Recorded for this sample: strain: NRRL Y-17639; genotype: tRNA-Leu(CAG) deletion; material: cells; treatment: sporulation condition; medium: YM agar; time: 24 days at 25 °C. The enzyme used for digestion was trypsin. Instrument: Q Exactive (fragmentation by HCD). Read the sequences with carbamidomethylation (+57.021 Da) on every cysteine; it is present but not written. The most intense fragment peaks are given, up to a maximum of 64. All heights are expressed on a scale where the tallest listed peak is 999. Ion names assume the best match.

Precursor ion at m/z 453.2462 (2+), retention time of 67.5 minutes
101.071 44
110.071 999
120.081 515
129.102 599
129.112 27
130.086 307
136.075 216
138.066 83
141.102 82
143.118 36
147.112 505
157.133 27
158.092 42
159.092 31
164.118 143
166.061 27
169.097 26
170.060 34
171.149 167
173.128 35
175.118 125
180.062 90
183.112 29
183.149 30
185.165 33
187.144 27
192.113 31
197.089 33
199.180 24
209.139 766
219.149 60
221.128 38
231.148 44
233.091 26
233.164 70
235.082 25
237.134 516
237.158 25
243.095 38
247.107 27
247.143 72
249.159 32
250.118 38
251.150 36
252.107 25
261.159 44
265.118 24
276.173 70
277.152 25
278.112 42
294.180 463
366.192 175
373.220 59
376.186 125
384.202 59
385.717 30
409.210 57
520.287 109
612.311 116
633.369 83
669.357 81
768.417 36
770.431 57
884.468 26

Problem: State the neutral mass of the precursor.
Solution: 904.478 Da [(m/z − 1.00728) × 2].

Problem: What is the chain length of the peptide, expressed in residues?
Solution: Residue count: 7.

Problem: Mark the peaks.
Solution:
110.07 immonium H
120.08 immonium F
129.10 y1-H2O
130.09 y1-NH3
147.11 y1
209.14 a2
219.15 VF-CO internal
233.16 FL-CO internal
237.13 b2
247.14 VF internal
261.16 FL internal
277.15 y2-NH3
294.18 y2
366.19 b3-H2O
376.19 FLD internal
384.20 b3
409.21 y3
612.31 b5
669.36 y5
768.42 y6

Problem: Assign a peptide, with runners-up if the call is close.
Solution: HVFLDFK (99%)

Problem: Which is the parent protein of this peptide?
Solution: Actin cytoskeleton-regulatory complex protein SLA1 (DASC09_045860, A0AAV5QRP4, Saccharomycopsis crataegensis), residues 323 to 329.

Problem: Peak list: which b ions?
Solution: b2, b3 and b5.

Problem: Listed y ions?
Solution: y1, y2, y3, y5 and y6.